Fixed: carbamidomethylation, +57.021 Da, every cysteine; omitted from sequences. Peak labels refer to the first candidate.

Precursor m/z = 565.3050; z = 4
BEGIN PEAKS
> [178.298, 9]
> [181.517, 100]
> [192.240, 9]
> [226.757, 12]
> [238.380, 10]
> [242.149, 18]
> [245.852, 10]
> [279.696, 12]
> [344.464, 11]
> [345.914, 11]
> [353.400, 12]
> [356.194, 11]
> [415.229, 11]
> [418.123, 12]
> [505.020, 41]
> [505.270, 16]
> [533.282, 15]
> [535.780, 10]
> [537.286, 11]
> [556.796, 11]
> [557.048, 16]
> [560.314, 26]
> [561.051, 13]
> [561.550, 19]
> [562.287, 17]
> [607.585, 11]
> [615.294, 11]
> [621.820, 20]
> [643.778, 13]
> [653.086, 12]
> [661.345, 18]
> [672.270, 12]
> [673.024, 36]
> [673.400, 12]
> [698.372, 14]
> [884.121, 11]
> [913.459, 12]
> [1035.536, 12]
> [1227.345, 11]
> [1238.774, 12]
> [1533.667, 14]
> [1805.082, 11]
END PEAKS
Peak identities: b2 242.15 | NQI internal 356.19 | y3-NH3 415.23 | y17++++ 505.02 | y17++++ isotope 505.27 | y4 560.31 | precursor-NH3++++ 561.05 | b11++ 621.82 | b6-H2O 661.35 | y17+++ 673.02 | y5 673.40 | y11++ 698.37
Matches:
  LQHQATALHNQITEIQERK (prob. 90%)
Precursor error: -0.8 ppm; Share of listed intensity explained: 34%; Backbone bonds with an ion: 5 of 18; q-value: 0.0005; From protein: Intraflagellar transport protein 81 (IFT81, Q68RJ5); Protein's organism: Chlamydomonas reinhardtii; Neutral mass: 2257.191 Da; Stretches of unproven order: L1-Q2, H3-L8, H9-Q11, I12-E14, Q16-K19

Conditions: In terms of species, the sample is from Chlamydomonas reinhardtii. Peptides were produced with trypsin as the protease. Instrument = Orbitrap Eclipse.